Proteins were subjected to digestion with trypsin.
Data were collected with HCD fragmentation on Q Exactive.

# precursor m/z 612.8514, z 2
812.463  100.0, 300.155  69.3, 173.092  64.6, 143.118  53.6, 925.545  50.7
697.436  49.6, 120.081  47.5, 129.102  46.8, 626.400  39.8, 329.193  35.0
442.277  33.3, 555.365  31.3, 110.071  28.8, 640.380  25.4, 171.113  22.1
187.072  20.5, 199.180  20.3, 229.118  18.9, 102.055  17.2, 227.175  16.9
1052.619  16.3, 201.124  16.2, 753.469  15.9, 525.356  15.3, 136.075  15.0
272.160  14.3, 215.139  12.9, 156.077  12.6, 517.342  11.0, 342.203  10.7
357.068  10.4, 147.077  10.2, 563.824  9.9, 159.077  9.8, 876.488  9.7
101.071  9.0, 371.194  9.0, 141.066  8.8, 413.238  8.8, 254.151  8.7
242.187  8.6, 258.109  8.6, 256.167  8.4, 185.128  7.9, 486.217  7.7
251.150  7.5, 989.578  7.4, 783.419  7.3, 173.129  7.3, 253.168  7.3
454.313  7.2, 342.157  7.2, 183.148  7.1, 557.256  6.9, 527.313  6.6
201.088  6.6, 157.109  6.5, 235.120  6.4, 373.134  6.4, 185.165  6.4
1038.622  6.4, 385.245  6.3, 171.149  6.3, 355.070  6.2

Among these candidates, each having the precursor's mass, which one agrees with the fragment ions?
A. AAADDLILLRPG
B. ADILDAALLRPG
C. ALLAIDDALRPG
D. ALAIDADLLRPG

Option B.

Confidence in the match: 0.99
Interpreted peaks: 159.077 = a_2, 173.092 = y_2, 185.128 = int. AL, 187.072 = b_2, 199.180 = int. IL-CO, 201.124 = int. DI-CO, 227.175 = int. IL, 229.118 = int. DI, 256.167 = int. AAL, 258.109 = int. DAA, 272.160 = a_3, 300.155 = b_3, 329.193 = y_3, 342.203 = int. DIL, 371.194 = int. LDAA, 385.245 = a_4, 413.238 = b_4, 442.277 = y_4, 454.313 = int. ALLR, 555.365 = y_5, 626.400 = y_6, 697.436 = y_7, 783.419 = b_8, 812.463 = y_8, 925.545 = y_9, 1038.622 = y_10, 1052.619 = b_10